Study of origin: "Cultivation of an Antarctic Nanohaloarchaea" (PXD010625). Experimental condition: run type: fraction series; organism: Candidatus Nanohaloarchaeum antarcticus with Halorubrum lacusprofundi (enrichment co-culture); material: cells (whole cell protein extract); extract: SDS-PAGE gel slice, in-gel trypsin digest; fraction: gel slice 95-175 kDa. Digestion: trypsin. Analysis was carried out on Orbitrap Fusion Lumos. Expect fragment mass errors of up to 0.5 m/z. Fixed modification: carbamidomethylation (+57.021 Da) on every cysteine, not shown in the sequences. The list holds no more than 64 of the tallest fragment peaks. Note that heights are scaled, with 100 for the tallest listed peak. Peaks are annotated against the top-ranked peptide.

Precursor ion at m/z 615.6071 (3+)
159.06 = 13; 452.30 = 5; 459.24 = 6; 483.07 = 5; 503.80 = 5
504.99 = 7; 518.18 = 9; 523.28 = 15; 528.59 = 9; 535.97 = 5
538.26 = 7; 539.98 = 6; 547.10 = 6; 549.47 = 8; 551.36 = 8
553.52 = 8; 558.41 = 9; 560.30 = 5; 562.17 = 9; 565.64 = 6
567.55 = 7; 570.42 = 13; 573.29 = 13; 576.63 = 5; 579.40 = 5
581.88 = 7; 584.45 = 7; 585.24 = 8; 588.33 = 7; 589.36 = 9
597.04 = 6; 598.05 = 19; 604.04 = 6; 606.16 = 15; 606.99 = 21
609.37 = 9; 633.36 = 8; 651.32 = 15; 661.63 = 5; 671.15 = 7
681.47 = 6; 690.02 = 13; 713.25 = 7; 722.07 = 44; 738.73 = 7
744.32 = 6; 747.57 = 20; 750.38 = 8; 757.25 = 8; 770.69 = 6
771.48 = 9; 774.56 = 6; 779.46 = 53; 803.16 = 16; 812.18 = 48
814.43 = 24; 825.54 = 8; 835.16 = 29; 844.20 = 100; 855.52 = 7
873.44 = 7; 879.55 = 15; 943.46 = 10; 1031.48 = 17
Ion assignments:
452.30	y4
523.28	y5
651.32	y6
814.43	y7
943.46	y8
722.07	y12^2
779.46	y13^2
844.20	y14^2
879.55	y15^2
159.06	b2
1031.48	b9
598.05	b10^2
633.36	y6-18
757.25	b7-17
Top hit: SAEDTRNQEYQAM(+15.99)SAK [almost certain]
Monoisotopic mass: 1843.8007 Da
Precursor mass error: -0.6 ppm
Explained intensity: 42%
Cleavages seen: 9 of 15
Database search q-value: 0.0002